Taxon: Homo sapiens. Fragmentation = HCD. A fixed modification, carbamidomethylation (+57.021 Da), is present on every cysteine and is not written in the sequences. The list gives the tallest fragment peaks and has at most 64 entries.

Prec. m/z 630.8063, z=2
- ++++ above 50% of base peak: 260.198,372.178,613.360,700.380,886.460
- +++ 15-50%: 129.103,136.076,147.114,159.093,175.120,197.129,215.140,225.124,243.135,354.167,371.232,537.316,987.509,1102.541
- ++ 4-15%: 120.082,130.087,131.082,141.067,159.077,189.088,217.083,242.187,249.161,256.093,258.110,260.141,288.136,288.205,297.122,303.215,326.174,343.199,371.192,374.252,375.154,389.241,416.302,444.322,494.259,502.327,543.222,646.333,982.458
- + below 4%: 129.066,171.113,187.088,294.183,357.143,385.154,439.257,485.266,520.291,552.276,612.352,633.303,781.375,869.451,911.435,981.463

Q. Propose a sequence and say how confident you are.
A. GTDTWYYAKR
Posterior probability: 99%
Alternative assignments: nothing close

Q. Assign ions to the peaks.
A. a2 131.08; imm(Y) 136.08; b2-18 141.07; b2 159.08; imm(W) 159.09; y1 175.12; int(TD-28) 189.09; int(TD) 217.08; b3-18 256.09; int(TW-28) 260.14; int(TW) 288.14; y2 303.22; b4-18 357.14; y3 374.25; b4 375.15; y7^2 494.26; y4-17 520.29; y4 537.32; b5-18 543.22; y5 700.38; y6 886.46; y7 987.51; y8 1102.54